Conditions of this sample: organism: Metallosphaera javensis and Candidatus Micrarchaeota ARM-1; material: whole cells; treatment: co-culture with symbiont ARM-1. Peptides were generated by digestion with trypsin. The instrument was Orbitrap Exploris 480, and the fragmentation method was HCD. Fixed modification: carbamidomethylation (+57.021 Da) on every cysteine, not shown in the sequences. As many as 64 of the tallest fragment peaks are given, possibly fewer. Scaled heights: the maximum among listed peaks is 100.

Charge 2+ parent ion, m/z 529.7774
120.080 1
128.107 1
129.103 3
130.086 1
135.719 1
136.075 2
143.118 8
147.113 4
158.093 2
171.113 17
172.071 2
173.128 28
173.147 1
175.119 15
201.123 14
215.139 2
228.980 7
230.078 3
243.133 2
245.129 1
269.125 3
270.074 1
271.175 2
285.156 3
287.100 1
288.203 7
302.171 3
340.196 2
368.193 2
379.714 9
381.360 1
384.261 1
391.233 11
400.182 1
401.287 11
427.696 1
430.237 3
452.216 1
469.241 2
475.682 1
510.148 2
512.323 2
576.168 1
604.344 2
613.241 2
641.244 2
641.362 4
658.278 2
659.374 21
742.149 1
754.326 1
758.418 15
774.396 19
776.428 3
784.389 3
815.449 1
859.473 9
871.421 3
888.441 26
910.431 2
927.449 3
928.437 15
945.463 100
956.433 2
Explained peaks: 175.119 (y1+) | 288.203 (y2+) | 401.287 (y3+) | 659.374 (y5+) | 774.396 (y6+) | 888.441 (y7+) | 945.463 (y8+) | 171.113 (b2+) | 285.156 (b3+) | 400.182 (b4+) | 158.093 (y1-NH3+) | 271.175 (y2-NH3+) | 384.261 (y3-NH3+) | 512.323 (y4-H2O+) | 641.362 (y5-H2O+) | 871.421 (y7-NH3+) | 927.449 (y8-H2O+) | 928.437 (y8-NH3+) | 641.244 (b6-NH3+) | 754.326 (b7-NH3+) | 143.118 (a2+) | 172.071 (internal GN) | 215.139 (internal EL-CO) | 230.078 (internal ND) | 243.133 (internal EL) | 287.100 (internal GND)
Potential peptides: {"IGNDEELLR": "firm, 99%"}
Modifications: none
Calculated mass: 1057.5404 Da
Error: -0.1 ppm
Neutral mass: 1057.540 Da
Order not shown by the fragments: none